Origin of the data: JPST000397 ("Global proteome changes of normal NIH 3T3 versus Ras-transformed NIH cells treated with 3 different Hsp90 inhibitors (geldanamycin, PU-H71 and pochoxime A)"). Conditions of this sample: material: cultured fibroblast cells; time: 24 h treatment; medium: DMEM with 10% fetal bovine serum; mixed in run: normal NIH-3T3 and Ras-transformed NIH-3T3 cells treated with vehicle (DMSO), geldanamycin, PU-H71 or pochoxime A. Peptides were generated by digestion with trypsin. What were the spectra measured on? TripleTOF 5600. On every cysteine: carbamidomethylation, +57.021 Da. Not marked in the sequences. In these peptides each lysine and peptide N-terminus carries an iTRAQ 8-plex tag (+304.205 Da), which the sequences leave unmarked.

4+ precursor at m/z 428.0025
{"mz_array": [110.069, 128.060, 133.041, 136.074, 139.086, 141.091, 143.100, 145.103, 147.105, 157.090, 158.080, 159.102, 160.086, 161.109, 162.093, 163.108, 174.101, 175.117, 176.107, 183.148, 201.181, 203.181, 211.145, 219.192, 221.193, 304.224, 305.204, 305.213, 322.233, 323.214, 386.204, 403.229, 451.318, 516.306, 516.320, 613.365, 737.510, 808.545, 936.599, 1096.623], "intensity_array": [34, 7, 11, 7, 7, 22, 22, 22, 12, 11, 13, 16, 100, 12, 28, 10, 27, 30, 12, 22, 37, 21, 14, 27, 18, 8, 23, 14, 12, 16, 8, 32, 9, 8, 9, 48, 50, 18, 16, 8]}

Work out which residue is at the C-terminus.
R, arginine.

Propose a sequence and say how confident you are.
KAQCPIVER - 0.99

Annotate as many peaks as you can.
175.117: y1 +R, 403.229: y3 +VE, 516.320: y4 +I, 613.365: y5 +P, 737.510: b1 +K, 808.545: b2 +A, 936.599: b3 +Q, 1096.623: b4 +C, 386.204: y3-NH3, 133.041: immonium C(cam), 305.213: cleaved tag

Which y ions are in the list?
y1, y3, y4 and y5.